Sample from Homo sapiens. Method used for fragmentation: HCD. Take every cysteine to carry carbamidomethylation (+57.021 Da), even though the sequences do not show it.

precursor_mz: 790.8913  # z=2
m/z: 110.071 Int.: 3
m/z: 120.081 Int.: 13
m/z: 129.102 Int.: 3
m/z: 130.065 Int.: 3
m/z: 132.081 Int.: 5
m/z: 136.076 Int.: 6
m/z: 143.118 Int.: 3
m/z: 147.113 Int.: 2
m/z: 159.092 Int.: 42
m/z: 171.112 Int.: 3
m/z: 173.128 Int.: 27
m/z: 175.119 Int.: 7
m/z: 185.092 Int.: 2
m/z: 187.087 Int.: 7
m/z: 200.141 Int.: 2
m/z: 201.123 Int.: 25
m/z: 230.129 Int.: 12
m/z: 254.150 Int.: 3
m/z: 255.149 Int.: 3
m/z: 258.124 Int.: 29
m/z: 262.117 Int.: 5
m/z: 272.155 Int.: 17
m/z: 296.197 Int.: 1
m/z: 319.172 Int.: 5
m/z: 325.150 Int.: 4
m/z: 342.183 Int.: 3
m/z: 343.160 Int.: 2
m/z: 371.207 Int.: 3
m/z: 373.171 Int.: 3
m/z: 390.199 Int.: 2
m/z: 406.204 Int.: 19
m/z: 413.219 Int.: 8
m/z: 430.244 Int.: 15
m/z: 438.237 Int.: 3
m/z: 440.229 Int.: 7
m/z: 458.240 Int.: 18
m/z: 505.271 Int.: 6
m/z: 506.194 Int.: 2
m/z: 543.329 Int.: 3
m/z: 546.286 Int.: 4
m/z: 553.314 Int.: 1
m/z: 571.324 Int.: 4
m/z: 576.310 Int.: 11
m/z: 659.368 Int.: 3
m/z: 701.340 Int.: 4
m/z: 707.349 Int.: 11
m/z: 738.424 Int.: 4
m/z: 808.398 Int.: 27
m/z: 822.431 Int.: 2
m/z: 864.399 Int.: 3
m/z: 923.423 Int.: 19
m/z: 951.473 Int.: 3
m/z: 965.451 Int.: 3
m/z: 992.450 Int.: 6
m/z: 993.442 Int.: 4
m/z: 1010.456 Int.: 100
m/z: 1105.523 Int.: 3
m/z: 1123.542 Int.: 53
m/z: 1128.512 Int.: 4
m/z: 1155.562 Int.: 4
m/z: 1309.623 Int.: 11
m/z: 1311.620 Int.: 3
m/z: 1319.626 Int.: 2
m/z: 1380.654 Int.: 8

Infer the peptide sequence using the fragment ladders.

Neutral precursor mass: 1579.768 Da, from m/z 790.8913 at charge 2+.

Beginning at water plus a proton (19.018), read the y ions from the C-terminus:
y1 175.119: +156.101 = R
y3 319.172: +144.053 = a gap that fits G + S (order open)
y4 406.204: +87.032 = S
y5 505.271: +99.067 = V
y6 576.310: +71.039 = A
y7 707.349: +131.039 = M
y8 808.398: +101.049 = T
y9 923.423: +115.025 = D
y10 1010.456: +87.033 = S
y11 1123.542: +113.086 = L/I
y12 1309.623: +186.081 = W
y13 1380.654: +71.031 = A
What is left from the last y ion to MH+: 200.12 = a gap that fits L/I + S, or T + V (order open)

b-ion series, N-terminus onward, starting at 1.007 (a proton):
b2 201.123: +200.116 = a gap that fits L/I + S, or T + V (order open)
b4 458.240: +257.117 = a gap that fits A + W, or E + Q (order open)
b5 571.324: +113.084 = L/I
b ion 1319.626: +748.302 = an open gap
The whole peptide (MH+ - H2O) lies 243.14 above the last b ion, matching a gap that fits D + K, or R + S (order open)

Between the cleavages of b 1319.626 and y 319.172, by the precursor mass: 57.02 = G
Between the cleavages of b 1319.626 and y 175.119, by the precursor mass: 87.04 = S

Putting the steps together: [200.116]AWLSDTMAVSGSR. This is not a full sequence. L = Leu or Ile.

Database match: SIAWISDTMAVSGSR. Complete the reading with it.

SI accounts for the 200.116 gap (calc. 200.116).
Peptide mass: 1579.766 Da (calculated).

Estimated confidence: confident, 99%
Annotation: y10 (1010.456), y11 (1123.542), imm W (159.092), internal-AW (258.124), a2 (173.128), y8 (808.398), b2 (201.123), y9 (923.423), y4 (406.204), b4 (458.240), a4 (430.244), internal-AW-CO (230.129), y12 (1309.623), y6 (576.310), y7 (707.349), y13 (1380.654), y1 (175.119), b4-H2O (440.229), y10-H2O (992.450), y5 (505.271), y3 (319.172), b5 (571.324), internal-IAW (371.207), a5 (543.329), internal-AV-CO (143.118), y11-H2O (1105.523), b3-H2O (254.150), internal-AV (171.112), b13 (1319.626), b5-H2O (553.314)